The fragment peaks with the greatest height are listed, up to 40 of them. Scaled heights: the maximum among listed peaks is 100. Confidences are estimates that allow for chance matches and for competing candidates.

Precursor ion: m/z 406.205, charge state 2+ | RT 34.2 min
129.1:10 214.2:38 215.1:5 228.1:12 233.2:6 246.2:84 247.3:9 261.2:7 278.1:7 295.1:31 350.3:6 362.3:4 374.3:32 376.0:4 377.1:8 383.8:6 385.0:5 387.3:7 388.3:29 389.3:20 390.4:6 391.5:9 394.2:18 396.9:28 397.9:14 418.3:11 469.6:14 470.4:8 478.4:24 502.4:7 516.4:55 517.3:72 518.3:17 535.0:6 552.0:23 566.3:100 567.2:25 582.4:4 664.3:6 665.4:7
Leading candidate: FM(ox)VGDVK
Conf.: 99%
Calculated mass: 810.3946 Da
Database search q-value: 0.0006
Source protein: ATP-dependent helicase/nuclease subunit A (addA, Q18AN9)
Taxon: Clostridioides difficile
Order not fixed by the main ion series: G4-D5
Matched peaks: 566.3 is b5, 246.2 is y2, 517.3 is y5, 295.1 is b2, 567.2 is b5 iso1, 394.2 is b3, 518.3 is y5 iso1, 228.1 is y2-H2O, 418.3 is y4, 129.1 is y1-H2O, 377.1 is b3-NH3, 278.1 is b2-NH3, 665.4 is b6, 664.3 is y6

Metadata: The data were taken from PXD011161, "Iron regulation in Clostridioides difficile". The sample was prepared from Clostridioides difficile 050-P50-2011. Sample conditions: material: cells (cytoplasmic proteome); genotype: wild type; treatment: low iron; dose: 0.2 µM iron; time: exponential growth phase; medium: Clostridium difficile minimal medium (CDMM). Proteolysis was carried out with trypsin. Acquired on LTQ Orbitrap Elite with CID. Low-resolution MS/MS; allow 0.5 m/z on fragment masses.